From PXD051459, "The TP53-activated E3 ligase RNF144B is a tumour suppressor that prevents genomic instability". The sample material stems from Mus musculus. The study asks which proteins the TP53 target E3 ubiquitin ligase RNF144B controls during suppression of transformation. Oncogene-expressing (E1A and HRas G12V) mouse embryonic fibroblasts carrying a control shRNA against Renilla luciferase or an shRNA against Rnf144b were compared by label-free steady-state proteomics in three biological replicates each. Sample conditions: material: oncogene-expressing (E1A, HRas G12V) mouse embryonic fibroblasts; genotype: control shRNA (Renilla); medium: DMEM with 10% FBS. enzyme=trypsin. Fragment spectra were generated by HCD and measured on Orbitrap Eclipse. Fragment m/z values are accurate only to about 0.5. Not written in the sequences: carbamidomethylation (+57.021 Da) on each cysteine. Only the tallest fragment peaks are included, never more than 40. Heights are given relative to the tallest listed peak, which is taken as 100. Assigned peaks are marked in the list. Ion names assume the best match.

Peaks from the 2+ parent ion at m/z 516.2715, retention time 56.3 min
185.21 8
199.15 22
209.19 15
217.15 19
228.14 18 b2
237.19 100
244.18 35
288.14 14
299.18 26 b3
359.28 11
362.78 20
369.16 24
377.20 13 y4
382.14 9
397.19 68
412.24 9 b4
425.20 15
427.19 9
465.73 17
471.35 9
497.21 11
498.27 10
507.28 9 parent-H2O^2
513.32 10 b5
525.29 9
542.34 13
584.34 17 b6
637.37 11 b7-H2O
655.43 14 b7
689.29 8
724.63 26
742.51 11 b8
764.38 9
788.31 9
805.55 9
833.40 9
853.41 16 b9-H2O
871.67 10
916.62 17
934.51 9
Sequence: INALTAASEAA [99%]
PTMs: none; Precursor error: -1.0 ppm; Matched intensity: 22%; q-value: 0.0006; Protein match: T-complex protein 1 subunit eta (Cct7, P80313); Protein positions: 500-510; Cleavage: one end was not made by the enzyme